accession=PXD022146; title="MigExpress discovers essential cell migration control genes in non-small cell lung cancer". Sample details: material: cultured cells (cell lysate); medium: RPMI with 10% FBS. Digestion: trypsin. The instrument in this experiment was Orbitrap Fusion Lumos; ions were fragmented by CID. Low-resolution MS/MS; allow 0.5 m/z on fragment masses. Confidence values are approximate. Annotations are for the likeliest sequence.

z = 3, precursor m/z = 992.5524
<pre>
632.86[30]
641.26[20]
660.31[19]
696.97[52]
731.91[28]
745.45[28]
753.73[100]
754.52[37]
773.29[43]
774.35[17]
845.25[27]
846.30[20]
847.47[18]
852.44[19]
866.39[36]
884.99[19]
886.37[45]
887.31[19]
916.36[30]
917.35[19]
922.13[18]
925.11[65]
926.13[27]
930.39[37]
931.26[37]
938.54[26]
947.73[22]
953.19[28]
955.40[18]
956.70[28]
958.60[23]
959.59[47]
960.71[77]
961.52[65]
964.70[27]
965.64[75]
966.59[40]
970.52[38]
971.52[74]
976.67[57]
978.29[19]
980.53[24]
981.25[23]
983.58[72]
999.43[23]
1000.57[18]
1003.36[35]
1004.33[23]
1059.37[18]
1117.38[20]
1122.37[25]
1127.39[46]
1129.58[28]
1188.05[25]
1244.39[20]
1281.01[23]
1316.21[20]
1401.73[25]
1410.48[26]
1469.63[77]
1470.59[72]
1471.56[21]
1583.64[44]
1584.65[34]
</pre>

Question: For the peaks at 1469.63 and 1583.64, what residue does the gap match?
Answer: Difference 114.01, in line with asparagine (N) (residue mass 114.04).

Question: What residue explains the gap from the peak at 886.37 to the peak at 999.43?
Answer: The separation is 113.06, consistent with leucine or isoleucine (L/I) at residue mass 113.08.

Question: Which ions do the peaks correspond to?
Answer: 916.36 y8, 1003.36 y9, 1244.39 y11, 1469.63 y13, 1583.64 y14, 925.11 y16 2+, 660.31 b4, 773.29 b5, 886.37 b6, 999.43 b7, 1127.39 b8, 632.86 b9 2+, 696.97 b10 2+, 753.73 b11 2+, 866.39 b13 2+, 930.39 b14 2+, 1188.05 b19 2+, 1281.01 b20 2+, 1316.21 b21 2+, 774.35 b5 iso1, 887.31 b6 iso1, 917.35 y8 iso1, 1000.57 b7 iso1, 1004.33 y9 iso1, 1470.59 y13 iso1, 1584.65 y14 iso1

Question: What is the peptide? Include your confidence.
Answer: (+229.16)-TVTELILQHQNPQQLSSNLWAAVR [firm, 99%]

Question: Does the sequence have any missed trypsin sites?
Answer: No missed cleavages.

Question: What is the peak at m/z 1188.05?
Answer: The peak at m/z 1188.05 is b19 2+: the first 19 residues (TVTELILQHQNPQQLSSNL), charge 2+.